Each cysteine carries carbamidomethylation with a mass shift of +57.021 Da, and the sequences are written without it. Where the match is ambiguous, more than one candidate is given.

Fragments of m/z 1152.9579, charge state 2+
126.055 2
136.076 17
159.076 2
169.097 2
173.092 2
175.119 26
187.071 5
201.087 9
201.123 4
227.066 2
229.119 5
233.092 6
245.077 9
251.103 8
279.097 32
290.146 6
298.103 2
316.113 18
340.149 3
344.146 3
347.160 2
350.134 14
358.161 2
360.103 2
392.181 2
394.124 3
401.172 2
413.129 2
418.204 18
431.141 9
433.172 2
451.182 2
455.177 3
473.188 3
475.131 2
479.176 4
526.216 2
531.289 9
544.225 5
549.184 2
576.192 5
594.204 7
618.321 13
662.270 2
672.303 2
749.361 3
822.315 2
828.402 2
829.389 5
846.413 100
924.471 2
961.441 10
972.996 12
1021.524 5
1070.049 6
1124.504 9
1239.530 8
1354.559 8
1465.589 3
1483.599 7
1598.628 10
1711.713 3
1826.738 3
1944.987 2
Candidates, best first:
- YDAEDLDEDDYDPMSIQDR (0.99)
Mods: none
Chemical formula: C95H137N23O42S
Calculated mass: 2303.9012 Da
Precursor error: +0.0 ppm
Explained intensity: 87%
Bond coverage: 17 of 18
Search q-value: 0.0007
Species: Spodoptera frugiperda
Peak annotations:
136.076  immonium Y
159.076  internal-DA-CO
173.092  internal-AE-CO
175.119  y1
187.071  internal-DA
201.087  internal-AE
201.123  internal-SI
227.066  internal-ED-H2O
229.119  internal-DL
245.077  internal-ED
251.103  a2
279.097  b2
290.146  y2
298.103  internal-DAE-H2O
316.113  internal-DAE
340.149  internal-EDL-H2O
344.146  internal-DLD
350.134  b3
358.161  internal-EDL
360.103  internal-DED
394.124  internal-DDY
418.204  y3
431.141  internal-DAED
451.182  a4
473.188  internal-EDLD
475.131  internal-DEDD
479.176  b4
531.289  y4
576.192  b5-H2O
594.204  b5
618.321  y5
672.303  internal-PMSIQD
749.361  y6
822.315  b7
828.402  y7-H2O
829.389  y7-NH3
846.413  y7
961.441  y8
1124.504  y9
1239.530  y10
1354.559  y11
1465.589  y12-H2O
1483.599  y12
1598.628  y13
1711.713  y14
1826.738  y15

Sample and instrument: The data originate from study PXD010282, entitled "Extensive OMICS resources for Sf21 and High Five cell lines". The study's record names Spodoptera frugiperda and Trichoplusia ni. Recorded for this sample: strain: Sf21; material: cells; extract: tryptic peptides, high pH reversed-phase prefractionated; method: MaxQuant Andromeda peak list, HCD FTMS. Protein cleavage by trypsin. The peak lists were processed by MaxQuant, which moves fragments of known charge to their 1+ m/z.